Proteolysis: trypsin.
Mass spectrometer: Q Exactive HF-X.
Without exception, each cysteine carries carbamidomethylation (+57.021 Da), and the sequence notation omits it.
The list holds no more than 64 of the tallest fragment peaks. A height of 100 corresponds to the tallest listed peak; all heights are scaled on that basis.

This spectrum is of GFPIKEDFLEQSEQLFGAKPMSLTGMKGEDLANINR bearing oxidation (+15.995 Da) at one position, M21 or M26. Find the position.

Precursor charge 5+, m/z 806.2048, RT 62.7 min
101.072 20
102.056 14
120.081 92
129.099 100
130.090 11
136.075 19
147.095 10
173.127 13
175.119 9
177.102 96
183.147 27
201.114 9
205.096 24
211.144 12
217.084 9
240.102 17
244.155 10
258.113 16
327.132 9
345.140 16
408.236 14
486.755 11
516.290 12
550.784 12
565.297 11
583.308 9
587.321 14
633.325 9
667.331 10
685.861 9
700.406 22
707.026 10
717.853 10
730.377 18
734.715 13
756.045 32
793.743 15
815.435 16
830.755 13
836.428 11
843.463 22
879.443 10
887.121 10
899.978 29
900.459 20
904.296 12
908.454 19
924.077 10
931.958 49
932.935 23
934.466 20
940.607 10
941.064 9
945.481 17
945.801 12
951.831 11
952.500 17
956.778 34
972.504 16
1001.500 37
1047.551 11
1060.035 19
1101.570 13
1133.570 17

The location is M26: GFPIKEDFLEQSEQLFGAKPMSLTGM[Oxidation]KGEDLANINR. The observation of y12(2+) at 667.331 and y13(2+) at 717.853 is consistent with M26 and inconsistent with M21.

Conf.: near certain
Assigned peaks:
- y1 +R, 175.119
- y4 +NIN, 516.290
- y5 +A, 587.321
- y6 +L, 700.406
- y7 +D, 815.435
- y9 +GE, 1001.500
- y10(2+) +K, 565.297
- y12(2+) +GM[Oxidation], 667.331
- y13(2+) +T, 717.853
- y17(2+), 931.958
- y20(2+) +GAK, 1060.035
- y20(3+), 707.026
- y21(2+) +F, 1133.570
- y21(3+), 756.045
- y22(3+) +L, 793.743
- y23(3+) +Q, 836.428
- y24(3+) +E, 879.443
- y25(3+) +S, 908.454
- b2 +GF, 205.096
- b8, 934.466
- b9 +L, 1047.551
- y21-64(2+), 1101.570
- a2, 177.102
- int. PI-28, 183.147
- int. PI, 211.144
- int. EQS-18, 327.132
- int. EQS, 345.140
- int. PIKED, 583.308
- int. PIKEDF, 730.377
- immonium Q, 101.072
- immonium E, 102.056
- immonium F, 120.081